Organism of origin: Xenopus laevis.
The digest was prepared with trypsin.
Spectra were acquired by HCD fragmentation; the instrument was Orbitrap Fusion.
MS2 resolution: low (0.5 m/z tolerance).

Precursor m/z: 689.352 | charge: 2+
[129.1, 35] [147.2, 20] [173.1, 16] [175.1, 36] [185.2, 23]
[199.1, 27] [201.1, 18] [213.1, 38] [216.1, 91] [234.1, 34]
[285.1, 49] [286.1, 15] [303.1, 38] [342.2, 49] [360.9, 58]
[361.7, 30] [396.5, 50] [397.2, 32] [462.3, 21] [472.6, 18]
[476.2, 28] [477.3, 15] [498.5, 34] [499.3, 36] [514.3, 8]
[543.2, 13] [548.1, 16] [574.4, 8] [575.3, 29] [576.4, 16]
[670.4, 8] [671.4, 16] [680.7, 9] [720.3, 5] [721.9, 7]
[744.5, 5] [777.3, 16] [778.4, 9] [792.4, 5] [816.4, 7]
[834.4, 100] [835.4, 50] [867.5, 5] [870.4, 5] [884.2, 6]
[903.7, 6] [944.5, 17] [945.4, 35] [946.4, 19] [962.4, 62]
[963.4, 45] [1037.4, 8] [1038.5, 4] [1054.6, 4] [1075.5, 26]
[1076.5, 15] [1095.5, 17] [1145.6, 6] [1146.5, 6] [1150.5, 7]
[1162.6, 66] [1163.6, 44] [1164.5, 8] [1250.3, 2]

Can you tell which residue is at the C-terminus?
It is arginine (R).

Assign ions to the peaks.
175.1 (y1 +R) | 462.3 (y4 +SLS) | 575.3 (y5 +L) | 777.3 (y7 +SD) | 834.4 (y8 +G) | 962.4 (y9 +Q) | 1075.5 (y10 +L) | 1162.6 (y11 +S) | 216.1 (b2 +SQ) | 303.1 (b3 +S) | 816.4 (y8-H2O) | 944.5 (y9-H2O) | 1145.6 (y11-NH3) | 199.1 (b2-NH3) | 285.1 (b3-H2O) | 778.4 (y7 M+1) | 835.4 (y8 M+1) | 963.4 (y9 M+1) | 1076.5 (y10 M+1) | 1163.6 (y11 M+1)

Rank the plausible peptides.
SQSLQGSDLSLSR - very strong

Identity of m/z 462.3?
m/z 462.3 is labelled y4, which refers to the last 4 residues (SLSR), charge 1+.